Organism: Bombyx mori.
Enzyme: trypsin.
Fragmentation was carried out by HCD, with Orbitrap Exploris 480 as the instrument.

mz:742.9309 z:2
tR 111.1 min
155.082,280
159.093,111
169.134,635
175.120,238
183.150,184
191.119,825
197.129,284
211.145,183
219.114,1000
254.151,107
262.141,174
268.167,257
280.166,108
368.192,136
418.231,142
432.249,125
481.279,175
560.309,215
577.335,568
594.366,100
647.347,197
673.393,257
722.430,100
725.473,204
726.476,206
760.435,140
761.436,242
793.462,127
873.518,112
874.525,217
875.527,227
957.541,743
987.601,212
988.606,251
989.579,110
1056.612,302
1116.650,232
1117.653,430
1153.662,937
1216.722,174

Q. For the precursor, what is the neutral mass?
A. 1483.847 Da = 2 × (m/z − 1.00728).

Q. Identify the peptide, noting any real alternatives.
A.
#1 AFLPVGNIIQAVDK	99%

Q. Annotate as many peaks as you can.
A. int. PV-28 = 169.134, int. LP-28 = 183.150, a2 = 191.119, int. PV = 197.129, int. LP = 211.145, b2 = 219.114, int. PVG = 254.151, y2 = 262.141, int. PVGN = 368.192, y4 = 432.249, int. PVGNI = 481.279, y5 = 560.309, y11^2 = 577.335, int. PVGNII = 594.366, y6 = 673.393, y9 = 957.541, y10 = 1056.612, y11 = 1153.662
Probable co-eluting peptide: GPLVELLISSNIAR/2 at m/z 741.44, with b2 = 155.082, y1 = 175.120, b3 = 268.167, y6 = 647.347, y7 = 760.435, y8 = 873.518